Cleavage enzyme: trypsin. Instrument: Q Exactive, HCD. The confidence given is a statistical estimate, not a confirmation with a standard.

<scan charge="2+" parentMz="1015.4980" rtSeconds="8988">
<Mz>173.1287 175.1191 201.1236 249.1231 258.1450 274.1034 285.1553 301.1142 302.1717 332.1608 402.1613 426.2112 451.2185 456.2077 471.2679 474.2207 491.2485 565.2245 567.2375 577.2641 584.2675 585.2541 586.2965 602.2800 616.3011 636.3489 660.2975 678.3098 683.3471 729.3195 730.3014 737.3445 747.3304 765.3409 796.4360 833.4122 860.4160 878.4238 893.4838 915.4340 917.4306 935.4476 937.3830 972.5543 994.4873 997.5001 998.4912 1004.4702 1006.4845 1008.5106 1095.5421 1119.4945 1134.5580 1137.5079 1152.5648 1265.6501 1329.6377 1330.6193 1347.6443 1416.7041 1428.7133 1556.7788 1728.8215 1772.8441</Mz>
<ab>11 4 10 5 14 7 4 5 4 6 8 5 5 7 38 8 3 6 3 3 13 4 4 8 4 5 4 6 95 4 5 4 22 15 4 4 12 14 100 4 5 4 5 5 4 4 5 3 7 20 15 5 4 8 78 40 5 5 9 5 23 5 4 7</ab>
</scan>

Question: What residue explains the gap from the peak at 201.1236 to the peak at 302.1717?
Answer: The two peaks differ by 101.0481; this matches threonine (T), residue mass 101.0477.

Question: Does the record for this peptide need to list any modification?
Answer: No modifications to list.

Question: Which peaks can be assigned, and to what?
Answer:
258.1450  y3 +PAA
471.2679  y5 +GR
586.2965  y6 +D
683.3471  y7 +P
796.4360  y8 +L
893.4838  y9 +P
1008.5106  y10 +D
1095.5421  y11 +S
1152.5648  y12 +G
1265.6501  y13 +L
1428.7133  y14 +Y
1556.7788  y15 +Q
1728.8215  y17 +GD
915.4340  y18^2 +T
201.1236  b2 +SL
302.1717  b3 +T
474.2207  b5 +GD
602.2800  b6 +Q
765.3409  b7 +Y
878.4238  b8 +L
935.4476  b9 +G
1137.5079  b11 +SD
1347.6443  b13 +PL
1772.8441  b17
1134.5580  y12-H2O
456.2077  b5-H2O
584.2675  b6-H2O
585.2541  b6-NH3
747.3304  b7-H2O
860.4160  b8-H2O
917.4306  b9-H2O
1004.4702  b10-H2O
1119.4945  b11-H2O
1329.6377  b13-H2O
1330.6193  b13-NH3
173.1287  a2
737.3445  a7
1006.4845  precursor-H2O^2
274.1034  internal-TGD
301.1142  internal-GDQ
402.1613  internal-TGDQ
426.2112  internal-PDGR
636.3489  internal-PLPDGR

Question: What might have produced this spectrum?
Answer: SLTGDQYLGSDPLPDGRPAA
Confidence in the match: 99%